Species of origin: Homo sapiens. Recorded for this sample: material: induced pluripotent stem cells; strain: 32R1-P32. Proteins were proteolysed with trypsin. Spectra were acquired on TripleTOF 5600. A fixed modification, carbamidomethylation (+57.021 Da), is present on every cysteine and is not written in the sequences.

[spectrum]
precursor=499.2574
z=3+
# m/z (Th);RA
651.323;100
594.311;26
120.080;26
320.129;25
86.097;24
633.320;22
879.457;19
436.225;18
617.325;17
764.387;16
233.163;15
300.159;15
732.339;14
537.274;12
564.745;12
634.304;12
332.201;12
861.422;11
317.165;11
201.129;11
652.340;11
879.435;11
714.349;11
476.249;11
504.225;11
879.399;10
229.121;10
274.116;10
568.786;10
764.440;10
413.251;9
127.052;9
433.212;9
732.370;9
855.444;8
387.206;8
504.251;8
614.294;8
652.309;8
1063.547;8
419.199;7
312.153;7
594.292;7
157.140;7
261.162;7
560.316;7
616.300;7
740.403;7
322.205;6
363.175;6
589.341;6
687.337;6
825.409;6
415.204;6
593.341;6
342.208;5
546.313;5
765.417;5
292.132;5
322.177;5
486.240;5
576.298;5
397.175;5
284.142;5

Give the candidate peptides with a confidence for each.
GDFLALDLGGTNFR (0.99)

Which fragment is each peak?
m/z 436.225: y3
m/z 537.274: y4
m/z 594.292: y5
m/z 651.323: y6
m/z 879.435: y8
m/z 1063.547: y10
m/z 320.129: b3
m/z 433.212: b4
m/z 504.251: b5
m/z 617.325: b6
m/z 732.370: b7
m/z 419.199: y3-NH3
m/z 576.298: y5-H2O
m/z 633.320: y6-H2O
m/z 634.304: y6-NH3
m/z 317.165: y6-H2O 2+
m/z 861.422: y8-H2O
m/z 415.204: b4-H2O
m/z 486.240: b5-H2O
m/z 714.349: b7-H2O
m/z 292.132: a3
m/z 476.249: a5
m/z 589.341: a6
m/z 229.121: internal LD
m/z 233.163: internal FL-CO
m/z 261.162: internal FL
m/z 300.159: internal ALD
m/z 86.097: imm. L/I
m/z 120.080: imm. F

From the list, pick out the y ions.
y3, y4, y5, y6, y8 and y10.

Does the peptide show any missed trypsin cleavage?
None present.